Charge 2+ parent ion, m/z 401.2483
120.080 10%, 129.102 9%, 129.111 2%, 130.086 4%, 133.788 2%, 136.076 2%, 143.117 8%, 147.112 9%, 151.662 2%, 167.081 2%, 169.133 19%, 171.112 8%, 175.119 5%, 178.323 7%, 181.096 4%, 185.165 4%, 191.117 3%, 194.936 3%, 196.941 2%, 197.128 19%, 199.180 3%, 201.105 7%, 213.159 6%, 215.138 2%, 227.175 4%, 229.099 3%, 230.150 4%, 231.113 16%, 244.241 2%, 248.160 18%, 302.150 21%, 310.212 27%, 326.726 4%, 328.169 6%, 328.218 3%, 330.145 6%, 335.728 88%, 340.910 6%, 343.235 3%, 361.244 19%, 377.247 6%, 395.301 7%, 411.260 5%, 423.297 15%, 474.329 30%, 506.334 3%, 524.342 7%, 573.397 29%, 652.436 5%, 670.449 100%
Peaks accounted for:
mz,ion
129.102,y(1)-H2O
130.086,y(1)-NH3
147.112,y(1)
169.133,internal PV-CO
185.165,internal VL-CO
197.128,internal PV
199.180,internal LL-CO
201.105,a(2)
213.159,internal VL
215.138,internal LT
227.175,internal LL
229.099,b(2)
230.150,y(2)-H2O
248.160,y(2)
310.212,internal PVL
326.726,y(6)-H2O++
328.169,b(3)
335.728,y(6)++
343.235,y(3)-H2O
361.244,y(3)
423.297,internal PVLL
474.329,y(4)
524.342,internal PVLLT
573.397,y(5)
652.436,y(6)-H2O
670.449,y(6)
Leading candidate: MPVLLTK
Chance of being right: 99%
Mods: none
Formula: C37H68N8O9S
Monoisotopic mass: 800.4830 Da
Precursor mass error: -1.2 ppm
Share of listed intensity explained: 77%
Backbone bonds with an ion: 6 of 6

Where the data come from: Species in the dataset: Yarrowia lipolytica and Rhodotorula toruloides. Conditions of this sample: strain: IFO0880; material: cells; method: label-free data-dependent acquisition, Orbitrap Fusion Lumos. Protein digestion was performed with trypsin. Tandem mass spectra were obtained by HCD.